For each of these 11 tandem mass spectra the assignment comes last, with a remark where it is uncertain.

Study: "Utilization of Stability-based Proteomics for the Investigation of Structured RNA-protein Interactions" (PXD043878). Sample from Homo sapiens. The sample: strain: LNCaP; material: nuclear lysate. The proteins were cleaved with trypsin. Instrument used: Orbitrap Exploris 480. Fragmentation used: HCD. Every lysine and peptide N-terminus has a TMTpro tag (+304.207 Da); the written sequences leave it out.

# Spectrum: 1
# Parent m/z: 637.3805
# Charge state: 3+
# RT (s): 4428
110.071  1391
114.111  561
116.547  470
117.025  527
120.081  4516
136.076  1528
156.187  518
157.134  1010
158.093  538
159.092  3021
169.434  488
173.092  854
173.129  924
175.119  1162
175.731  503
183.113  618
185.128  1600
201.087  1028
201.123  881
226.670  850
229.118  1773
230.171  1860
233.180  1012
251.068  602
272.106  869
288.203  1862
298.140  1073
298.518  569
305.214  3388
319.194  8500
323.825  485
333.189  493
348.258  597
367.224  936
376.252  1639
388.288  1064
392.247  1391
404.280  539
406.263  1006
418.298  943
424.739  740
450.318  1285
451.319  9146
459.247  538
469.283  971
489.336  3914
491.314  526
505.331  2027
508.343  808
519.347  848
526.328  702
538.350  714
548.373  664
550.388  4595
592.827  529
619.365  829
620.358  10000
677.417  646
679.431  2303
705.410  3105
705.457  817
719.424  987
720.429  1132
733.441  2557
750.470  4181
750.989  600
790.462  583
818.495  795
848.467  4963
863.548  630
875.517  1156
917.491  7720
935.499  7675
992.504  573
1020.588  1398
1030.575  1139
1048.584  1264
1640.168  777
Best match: no peptide assigned

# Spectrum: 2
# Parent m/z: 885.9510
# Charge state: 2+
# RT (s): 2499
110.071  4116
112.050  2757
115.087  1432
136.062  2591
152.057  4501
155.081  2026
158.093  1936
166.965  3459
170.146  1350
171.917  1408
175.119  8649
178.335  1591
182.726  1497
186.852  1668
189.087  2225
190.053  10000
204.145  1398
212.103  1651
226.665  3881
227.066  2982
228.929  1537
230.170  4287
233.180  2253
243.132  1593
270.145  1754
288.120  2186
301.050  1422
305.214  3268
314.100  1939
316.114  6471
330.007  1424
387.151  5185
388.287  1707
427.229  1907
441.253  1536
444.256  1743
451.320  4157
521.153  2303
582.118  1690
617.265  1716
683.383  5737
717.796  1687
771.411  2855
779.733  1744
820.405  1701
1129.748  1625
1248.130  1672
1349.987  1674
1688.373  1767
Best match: no reliable match

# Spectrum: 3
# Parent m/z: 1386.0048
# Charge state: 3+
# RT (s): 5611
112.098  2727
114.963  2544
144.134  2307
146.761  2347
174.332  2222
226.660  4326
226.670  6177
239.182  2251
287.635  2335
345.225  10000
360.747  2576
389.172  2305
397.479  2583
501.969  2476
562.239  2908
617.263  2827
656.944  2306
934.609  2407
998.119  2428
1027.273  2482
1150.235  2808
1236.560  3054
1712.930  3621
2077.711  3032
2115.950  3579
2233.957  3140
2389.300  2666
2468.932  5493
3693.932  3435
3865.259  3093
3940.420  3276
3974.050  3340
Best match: unidentified

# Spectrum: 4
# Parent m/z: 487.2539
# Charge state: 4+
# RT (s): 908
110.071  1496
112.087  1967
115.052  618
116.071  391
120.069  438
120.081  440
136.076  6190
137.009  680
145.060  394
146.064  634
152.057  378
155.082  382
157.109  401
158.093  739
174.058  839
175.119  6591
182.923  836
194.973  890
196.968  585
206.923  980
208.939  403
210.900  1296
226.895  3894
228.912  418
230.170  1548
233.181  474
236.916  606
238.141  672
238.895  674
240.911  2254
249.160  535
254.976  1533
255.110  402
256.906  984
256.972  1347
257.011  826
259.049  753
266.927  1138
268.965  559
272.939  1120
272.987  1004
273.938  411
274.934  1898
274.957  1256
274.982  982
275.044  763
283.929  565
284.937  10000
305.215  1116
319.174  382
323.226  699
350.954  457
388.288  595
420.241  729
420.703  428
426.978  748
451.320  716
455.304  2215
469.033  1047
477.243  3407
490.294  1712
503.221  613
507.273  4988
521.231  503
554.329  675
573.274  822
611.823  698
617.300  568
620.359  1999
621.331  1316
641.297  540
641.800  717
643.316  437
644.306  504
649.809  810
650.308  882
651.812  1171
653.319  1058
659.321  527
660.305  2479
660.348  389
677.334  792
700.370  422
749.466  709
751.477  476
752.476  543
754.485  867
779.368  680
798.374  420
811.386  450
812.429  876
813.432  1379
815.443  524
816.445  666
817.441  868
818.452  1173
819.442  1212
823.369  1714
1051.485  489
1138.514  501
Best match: none found

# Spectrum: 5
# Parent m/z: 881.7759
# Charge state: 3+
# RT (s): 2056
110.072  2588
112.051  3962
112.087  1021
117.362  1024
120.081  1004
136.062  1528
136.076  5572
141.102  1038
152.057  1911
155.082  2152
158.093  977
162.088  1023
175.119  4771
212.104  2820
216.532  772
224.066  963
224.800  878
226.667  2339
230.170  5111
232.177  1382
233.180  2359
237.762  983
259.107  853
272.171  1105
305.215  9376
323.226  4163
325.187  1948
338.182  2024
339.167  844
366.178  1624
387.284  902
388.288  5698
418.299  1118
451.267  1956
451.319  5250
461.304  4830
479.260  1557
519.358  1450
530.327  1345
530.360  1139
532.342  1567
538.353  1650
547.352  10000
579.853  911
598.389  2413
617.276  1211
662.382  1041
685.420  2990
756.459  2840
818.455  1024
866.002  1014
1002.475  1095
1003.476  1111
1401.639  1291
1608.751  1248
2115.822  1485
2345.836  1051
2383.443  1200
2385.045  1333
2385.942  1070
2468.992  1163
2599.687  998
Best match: unknown

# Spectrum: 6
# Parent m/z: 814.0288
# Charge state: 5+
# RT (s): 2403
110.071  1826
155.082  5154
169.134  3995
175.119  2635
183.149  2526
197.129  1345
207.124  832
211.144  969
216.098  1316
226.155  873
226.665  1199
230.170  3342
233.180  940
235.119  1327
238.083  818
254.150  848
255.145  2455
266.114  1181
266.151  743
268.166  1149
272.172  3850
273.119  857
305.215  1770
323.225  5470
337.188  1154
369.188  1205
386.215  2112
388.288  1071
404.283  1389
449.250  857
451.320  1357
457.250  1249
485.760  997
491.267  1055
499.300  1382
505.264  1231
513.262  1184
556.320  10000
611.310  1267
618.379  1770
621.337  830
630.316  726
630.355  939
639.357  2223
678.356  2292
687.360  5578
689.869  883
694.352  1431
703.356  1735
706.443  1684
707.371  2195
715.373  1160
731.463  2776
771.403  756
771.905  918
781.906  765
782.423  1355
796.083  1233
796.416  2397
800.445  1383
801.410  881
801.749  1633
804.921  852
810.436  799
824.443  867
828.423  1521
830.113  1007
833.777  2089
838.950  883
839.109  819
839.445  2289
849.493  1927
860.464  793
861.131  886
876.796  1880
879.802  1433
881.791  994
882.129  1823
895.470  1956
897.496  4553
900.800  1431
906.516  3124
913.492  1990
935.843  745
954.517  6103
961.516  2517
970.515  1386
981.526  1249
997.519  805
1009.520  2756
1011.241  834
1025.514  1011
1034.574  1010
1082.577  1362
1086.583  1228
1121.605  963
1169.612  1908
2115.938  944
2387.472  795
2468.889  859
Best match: unknown

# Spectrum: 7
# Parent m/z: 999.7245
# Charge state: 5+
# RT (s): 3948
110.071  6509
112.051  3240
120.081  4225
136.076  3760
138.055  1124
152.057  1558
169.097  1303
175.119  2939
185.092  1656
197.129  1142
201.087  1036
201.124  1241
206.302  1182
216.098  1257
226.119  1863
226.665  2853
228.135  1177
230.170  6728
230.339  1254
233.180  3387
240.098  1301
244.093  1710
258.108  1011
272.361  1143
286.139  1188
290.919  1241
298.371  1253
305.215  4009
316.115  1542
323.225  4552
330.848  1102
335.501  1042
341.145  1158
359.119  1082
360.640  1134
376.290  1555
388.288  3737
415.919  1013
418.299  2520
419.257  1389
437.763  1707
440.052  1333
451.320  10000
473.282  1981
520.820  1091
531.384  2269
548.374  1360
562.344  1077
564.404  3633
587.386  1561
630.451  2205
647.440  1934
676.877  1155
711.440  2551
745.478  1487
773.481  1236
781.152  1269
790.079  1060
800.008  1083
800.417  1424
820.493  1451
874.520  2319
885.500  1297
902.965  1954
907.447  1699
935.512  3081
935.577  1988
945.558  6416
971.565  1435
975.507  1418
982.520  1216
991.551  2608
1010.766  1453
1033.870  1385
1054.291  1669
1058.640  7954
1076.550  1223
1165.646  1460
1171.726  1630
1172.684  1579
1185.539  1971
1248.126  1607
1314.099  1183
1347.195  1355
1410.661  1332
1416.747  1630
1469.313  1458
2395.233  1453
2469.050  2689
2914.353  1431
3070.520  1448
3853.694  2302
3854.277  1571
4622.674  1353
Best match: not identified

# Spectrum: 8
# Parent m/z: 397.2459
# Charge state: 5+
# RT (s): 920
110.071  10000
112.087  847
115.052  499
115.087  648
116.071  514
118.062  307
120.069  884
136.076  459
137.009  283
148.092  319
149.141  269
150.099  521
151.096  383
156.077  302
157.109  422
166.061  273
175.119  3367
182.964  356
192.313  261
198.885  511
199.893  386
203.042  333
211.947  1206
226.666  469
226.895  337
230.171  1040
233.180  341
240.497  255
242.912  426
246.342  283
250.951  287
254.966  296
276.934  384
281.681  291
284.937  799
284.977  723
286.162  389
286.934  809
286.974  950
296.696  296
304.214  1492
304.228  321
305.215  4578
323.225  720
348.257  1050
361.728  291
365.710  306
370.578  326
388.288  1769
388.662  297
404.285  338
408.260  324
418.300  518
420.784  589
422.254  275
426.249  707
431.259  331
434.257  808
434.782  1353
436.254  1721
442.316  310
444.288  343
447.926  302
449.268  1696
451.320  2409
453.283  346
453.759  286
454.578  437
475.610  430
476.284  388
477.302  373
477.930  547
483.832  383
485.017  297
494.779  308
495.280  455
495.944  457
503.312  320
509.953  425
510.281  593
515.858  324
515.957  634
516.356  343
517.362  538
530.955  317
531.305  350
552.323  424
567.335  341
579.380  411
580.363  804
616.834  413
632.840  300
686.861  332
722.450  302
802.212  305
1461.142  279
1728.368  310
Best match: none found

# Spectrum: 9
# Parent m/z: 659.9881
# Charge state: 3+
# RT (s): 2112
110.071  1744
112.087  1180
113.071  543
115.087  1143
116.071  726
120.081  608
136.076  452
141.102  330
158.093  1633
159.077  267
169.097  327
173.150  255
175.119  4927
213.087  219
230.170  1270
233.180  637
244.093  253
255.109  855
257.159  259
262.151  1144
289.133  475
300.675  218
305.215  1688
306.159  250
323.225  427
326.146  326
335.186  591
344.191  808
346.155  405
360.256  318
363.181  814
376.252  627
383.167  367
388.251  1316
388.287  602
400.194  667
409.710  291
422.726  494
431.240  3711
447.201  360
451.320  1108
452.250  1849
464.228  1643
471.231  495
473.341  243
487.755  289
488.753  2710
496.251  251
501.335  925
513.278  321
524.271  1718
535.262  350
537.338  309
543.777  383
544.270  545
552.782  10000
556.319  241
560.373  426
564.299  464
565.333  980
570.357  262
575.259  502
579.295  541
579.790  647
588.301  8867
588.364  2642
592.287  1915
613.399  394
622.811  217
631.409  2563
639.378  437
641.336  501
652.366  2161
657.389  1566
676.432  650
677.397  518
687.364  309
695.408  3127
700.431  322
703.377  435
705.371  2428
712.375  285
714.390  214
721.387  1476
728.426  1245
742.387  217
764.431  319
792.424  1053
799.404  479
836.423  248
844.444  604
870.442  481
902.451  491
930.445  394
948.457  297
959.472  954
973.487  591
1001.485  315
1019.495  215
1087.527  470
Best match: unidentified

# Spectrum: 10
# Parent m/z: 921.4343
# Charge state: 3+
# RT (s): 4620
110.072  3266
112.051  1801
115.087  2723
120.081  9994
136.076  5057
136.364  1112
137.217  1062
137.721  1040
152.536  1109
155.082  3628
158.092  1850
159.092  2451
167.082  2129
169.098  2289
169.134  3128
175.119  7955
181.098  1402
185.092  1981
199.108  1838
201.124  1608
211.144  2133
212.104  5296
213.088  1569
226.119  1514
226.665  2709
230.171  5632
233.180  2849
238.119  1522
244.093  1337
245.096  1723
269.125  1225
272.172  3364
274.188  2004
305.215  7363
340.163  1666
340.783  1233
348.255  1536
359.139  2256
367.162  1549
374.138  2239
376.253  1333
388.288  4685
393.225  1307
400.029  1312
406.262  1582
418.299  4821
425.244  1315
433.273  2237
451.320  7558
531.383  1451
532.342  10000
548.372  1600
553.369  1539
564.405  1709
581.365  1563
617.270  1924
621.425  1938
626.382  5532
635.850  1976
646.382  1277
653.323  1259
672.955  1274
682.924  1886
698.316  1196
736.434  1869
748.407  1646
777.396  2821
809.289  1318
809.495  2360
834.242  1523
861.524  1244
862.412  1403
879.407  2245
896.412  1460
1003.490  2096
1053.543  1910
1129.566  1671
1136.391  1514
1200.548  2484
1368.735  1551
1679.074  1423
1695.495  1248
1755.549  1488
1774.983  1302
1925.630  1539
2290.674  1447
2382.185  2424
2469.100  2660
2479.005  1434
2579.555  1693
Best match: not identified

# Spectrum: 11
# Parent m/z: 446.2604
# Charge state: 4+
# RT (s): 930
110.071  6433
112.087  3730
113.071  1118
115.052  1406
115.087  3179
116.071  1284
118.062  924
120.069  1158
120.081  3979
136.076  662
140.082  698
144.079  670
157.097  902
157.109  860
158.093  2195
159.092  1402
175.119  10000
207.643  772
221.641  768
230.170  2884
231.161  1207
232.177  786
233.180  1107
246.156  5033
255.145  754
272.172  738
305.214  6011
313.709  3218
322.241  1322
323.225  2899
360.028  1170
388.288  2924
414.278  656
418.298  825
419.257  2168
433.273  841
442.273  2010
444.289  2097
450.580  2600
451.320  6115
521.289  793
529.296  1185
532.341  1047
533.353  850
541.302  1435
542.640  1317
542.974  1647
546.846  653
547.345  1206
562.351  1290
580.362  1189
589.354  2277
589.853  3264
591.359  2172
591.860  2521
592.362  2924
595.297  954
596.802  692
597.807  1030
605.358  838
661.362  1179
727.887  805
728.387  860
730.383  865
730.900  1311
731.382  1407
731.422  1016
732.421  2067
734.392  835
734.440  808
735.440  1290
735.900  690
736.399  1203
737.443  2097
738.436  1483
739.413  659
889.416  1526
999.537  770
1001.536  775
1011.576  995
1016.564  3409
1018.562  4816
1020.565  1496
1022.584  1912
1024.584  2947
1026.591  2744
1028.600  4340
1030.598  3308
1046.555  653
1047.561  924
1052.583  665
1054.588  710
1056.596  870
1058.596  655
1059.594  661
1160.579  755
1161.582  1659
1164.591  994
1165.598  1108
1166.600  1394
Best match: RPSSWRQEK (60%)
Peak annotations: [(112.09, "immonium R-NH3"), (159.09, "immonium W"), (231.16, "b1^2"), (305.21, "cleaved tag"), (451.32, "y1"), (529.30, "b6-NH3^2"), (562.35, "y2-H2O"), (580.36, "y2"), (661.36, "y8^2"), (1056.60, "b6-H2O")]